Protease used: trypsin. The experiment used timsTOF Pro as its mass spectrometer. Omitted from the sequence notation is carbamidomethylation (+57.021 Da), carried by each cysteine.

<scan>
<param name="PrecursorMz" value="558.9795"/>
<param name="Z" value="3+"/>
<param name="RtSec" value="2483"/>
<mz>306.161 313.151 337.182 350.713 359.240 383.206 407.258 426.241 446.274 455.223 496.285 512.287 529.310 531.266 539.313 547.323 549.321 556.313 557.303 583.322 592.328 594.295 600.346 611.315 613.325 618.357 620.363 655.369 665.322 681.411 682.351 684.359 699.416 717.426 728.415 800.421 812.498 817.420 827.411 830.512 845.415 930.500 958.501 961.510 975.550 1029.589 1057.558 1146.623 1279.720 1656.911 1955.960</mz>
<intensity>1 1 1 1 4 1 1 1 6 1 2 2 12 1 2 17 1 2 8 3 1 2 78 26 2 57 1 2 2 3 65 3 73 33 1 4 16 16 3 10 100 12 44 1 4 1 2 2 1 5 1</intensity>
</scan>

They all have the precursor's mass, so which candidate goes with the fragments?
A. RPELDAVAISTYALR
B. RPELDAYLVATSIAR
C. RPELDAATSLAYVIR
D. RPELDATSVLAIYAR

Select B (RPELDAYLVATSIAR).

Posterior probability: 0.99
Fragment matches: b5²⁺ = 306.16, y3 = 359.24, b3 = 383.21, y4 = 446.27, b4 = 496.29, y5-H2O = 529.31, y5 = 547.32, a5 = 583.32, b5-NH3 = 594.30, y6-H2O = 600.35, b5 = 611.32, y6 = 618.36, b6-NH3 = 665.32, b6 = 682.35, y7-H2O = 699.42, y7 = 717.43, y8-H2O = 812.50, a7 = 817.42, b7-H2O = 827.41, y8 = 830.51, b7 = 845.42, a8 = 930.50, b8 = 958.50, b9 = 1057.56